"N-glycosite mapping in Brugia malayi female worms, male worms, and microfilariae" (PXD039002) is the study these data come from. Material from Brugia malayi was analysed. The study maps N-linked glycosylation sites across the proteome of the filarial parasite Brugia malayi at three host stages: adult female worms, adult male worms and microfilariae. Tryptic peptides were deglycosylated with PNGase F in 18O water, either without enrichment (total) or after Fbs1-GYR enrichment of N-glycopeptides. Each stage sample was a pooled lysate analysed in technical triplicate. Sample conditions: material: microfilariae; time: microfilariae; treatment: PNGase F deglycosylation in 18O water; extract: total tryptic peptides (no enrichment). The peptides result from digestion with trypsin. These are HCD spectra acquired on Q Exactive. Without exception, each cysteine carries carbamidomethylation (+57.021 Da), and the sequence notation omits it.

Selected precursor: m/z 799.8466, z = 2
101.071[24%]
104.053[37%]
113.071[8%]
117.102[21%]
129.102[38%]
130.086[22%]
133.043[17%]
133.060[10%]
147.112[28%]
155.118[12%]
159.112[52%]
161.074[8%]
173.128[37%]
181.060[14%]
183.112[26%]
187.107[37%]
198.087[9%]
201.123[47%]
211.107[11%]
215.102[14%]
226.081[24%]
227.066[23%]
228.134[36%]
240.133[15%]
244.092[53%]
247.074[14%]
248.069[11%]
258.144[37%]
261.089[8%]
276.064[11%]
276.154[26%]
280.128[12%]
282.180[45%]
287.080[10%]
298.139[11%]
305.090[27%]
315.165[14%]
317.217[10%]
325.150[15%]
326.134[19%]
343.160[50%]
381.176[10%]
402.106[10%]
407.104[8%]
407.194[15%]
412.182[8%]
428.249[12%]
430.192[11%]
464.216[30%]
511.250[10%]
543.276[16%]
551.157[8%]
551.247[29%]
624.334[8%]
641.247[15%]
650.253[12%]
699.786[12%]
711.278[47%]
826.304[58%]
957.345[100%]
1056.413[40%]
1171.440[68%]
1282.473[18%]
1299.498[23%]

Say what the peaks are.
* 147.112 = y1+
* 276.154 = y2+
* 407.194 = y3+
* 464.216 = y4+
* 551.247 = y5+
* 711.278 = y6+
* 826.304 = y7+
* 957.345 = y8+
* 1056.413 = y9+
* 1171.440 = y10+
* 1299.498 = y11+
* 650.253 = y11++
* 699.786 = y12++
* 201.123 = b2+
* 428.249 = b4+
* 543.276 = b5+
* 129.102 = y1-H2O+
* 130.086 = y1-NH3+
* 258.144 = y2-H2O+
* 1282.473 = y11-NH3+
* 641.247 = y11-H2O++
* 183.112 = b2-H2O+
* 282.180 = b3-H2O+
* 624.334 = b6-H2O+
* 173.128 = a2+
* 159.112 = int(SV-CO)
* 187.107 = int(SV)
* 215.102 = int(DV)
* 228.134 = int(VQ)
* 244.092 = int(QD)
* 247.074 = int(MD)
* 248.069 = int(CS)
* 261.089 = int(ME)
* 276.064 = int(DC)
* 287.080 = int(CSG-H2O)
* 305.090 = int(CSG)
* 315.165 = int(SVQ)
* 343.160 = int(VQD)
* 407.104 = int(MDC)
* 430.192 = int(SVQD)
* 101.071 = immonium Q
* 104.053 = immonium M
* 133.043 = immonium C(cam)

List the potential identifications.
LSVQDVMDCSGMEK, very strong, 99%

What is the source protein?
Asparagine--tRNA ligase, cytoplasmic (Bma-nars-1.6, A0A4E9FJW9), residues 565 to 578 (shared; other genes: 8).

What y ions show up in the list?
y1, y2, y3, y4, y5, y6, y7, y8, y9, y10, y11 and y12.

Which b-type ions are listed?
b2, b4 and b5.

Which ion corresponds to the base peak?
The ion at m/z 957.345 is y8+, corresponding to the last 8 residues (MDCSGMEK), charge 1+.